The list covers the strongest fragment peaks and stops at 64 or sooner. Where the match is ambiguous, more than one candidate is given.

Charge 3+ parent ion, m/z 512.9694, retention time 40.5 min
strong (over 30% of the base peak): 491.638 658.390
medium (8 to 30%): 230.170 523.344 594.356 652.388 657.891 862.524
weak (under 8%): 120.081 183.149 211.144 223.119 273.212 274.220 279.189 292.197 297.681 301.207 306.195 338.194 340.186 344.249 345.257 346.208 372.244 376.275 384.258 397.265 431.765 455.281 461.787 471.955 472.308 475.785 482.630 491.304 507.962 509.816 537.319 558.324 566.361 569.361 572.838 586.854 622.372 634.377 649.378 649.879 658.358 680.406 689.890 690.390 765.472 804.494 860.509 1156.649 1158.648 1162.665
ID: [TMT6plex]-AAM[Oxidation]RPIEFK[TMT6plex] (very strong, 99%)
PTMs: a TMT 6/10/11-plex tag on the N-terminus, oxidation on M3 and a TMT 6/10/11-plex tag on K9
Theoretical neutral mass: 1535.8900 Da
Error: -2.3 ppm
Bonds covered: 8 of 8
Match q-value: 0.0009
Precursor neutral mass: 1535.886 Da
Order taken from the database: none
Fragment ions: 120.081 = imm. F, 230.170 = cleaved tag, 273.212 = a1, 301.207 = b1, 338.194 = b4++, 340.186 = internal PIE, 344.249 = a2, 372.244 = b2, 376.275 = y1, 431.765 = y5++, 455.281 = b3-CH4SO, 491.638 = precursor-CH4SO+++, 509.816 = y6++, 523.344 = y2, 634.377 = y3-H2O, 652.388 = y3, 658.358 = b4-NH3, 765.472 = y4, 862.524 = y5

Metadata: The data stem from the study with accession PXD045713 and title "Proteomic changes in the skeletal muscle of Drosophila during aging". Origin (species): Drosophila melanogaster. The study asks how the skeletal muscle proteome of Drosophila changes with age, as part of work on the ubiquitin-conjugating enzyme UBE2D/eff in proteostasis. Thoraces from young (1-week) and old (8-week) male w1118 flies (5 biological replicates each) were TMT-labelled, pooled and fractionated, so every run holds all samples. Conditions of this sample: run type: fraction series; strain: w1118; material: thorax (skeletal muscle), male; mixed conditions: age 1 week and 8 weeks; fraction: 4. The proteins had been digested by trypsin. Run on Orbitrap Fusion, fragmented with HCD.